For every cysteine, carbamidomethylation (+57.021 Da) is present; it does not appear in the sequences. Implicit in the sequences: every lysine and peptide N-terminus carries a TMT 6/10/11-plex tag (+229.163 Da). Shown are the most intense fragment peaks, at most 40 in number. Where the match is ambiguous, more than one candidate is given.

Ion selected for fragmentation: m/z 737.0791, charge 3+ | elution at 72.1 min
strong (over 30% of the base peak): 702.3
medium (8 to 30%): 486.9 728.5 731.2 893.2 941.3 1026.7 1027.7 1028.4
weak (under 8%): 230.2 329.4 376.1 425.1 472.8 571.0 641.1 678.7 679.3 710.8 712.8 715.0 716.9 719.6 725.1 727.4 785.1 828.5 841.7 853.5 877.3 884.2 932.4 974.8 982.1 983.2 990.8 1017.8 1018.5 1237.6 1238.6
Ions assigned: y(3) 425.1, y(7) 853.5, y(11) 1237.6, y(13)++ 841.7, y(14)++ 877.3, y(15)++ 941.3, b(1) 329.4, b(5)++ 486.9, b(10)++ 728.5, b(11)++ 785.1, b(12)++ 828.5, b(13)++ 893.2, b(14)++ 974.8, b(10)-H2O++ 719.6, b(13)-H2O++ 884.2, parent-H2O+++ 731.2, y(11) iso1 1238.6
Best candidate: VQASKPASEVISEYSR
Conf.: high, 99%
Runners-up: none
Elemental formula: C91[13C]8H163N23[15N]2O31; Mass error: -0.1 ppm; Intensity explained: 36%; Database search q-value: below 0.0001; Taxon: Mus musculus; Neutral mass: 2208.215 Da

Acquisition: Sample from Mus musculus. The proteins were cleaved with trypsin. Fragmentation was done with CID. Low-resolution MS/MS; allow 0.5 m/z on fragment masses.